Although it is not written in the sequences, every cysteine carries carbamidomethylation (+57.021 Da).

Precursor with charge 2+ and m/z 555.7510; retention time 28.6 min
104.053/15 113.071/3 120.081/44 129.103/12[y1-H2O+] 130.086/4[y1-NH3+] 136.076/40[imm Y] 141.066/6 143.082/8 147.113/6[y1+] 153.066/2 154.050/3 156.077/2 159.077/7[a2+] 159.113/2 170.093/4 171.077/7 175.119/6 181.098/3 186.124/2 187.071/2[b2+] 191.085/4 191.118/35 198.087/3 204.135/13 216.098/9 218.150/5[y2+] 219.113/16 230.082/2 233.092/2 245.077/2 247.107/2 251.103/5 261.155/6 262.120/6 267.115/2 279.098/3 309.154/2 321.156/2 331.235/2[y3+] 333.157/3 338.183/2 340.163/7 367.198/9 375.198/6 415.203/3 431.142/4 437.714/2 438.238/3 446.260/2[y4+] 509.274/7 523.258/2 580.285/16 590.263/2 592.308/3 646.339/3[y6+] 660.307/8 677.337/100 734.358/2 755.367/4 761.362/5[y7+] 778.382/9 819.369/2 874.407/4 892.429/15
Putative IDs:
1) ADYDEADIAK - 90%
PTMs: none; Formula: C47H71N11O20; Calculated mass: 1109.4877 Da; Mass error: -0.2 ppm; Backbone bonds with an ion: 7 of 9; Protein match: Transcription elongation factor GreA (greA, S5ZYJ4)
Likely also present: AFNTPGGQYR/2 at m/z 555.77, with y1+ 175.119, b2+ 219.113, b3+ 333.157, y2+ 338.183, y4+ 523.258, y5+ 580.285, y6+ 677.337, y7+ 778.382, y8+ 892.429

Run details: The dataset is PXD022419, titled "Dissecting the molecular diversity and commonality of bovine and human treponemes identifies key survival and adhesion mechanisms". Enzyme used for proteolysis: trypsin. Instrument: Q Exactive.